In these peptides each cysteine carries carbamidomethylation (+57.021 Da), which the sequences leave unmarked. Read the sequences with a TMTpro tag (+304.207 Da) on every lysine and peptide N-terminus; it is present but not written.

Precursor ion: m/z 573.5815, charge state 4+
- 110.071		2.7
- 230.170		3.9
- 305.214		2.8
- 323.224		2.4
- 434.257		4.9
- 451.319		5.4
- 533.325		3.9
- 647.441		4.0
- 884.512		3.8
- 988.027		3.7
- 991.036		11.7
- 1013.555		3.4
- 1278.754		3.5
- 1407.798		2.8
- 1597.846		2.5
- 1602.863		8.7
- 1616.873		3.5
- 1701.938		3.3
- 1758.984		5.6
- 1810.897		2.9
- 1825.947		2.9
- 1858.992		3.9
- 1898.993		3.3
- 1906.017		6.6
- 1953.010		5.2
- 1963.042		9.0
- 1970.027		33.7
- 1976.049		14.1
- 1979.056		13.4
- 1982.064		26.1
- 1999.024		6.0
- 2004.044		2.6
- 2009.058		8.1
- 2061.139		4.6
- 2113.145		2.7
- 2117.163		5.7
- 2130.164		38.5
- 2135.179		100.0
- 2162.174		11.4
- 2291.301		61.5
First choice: unassigned

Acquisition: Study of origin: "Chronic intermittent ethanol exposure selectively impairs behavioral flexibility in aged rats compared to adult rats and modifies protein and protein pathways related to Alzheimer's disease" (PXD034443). The origin of the sample is Rattus norvegicus. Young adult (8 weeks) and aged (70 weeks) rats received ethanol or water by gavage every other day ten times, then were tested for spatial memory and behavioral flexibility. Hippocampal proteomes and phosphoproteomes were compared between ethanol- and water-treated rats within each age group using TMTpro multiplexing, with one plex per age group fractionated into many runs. Conditions of this sample: material: hippocampus; time: young adult (8 weeks old at start); tmt mix: ethanol gavage and water gavage rats; fraction: 24. The digest was prepared with trypsin. Source instrument: Q Exactive HF.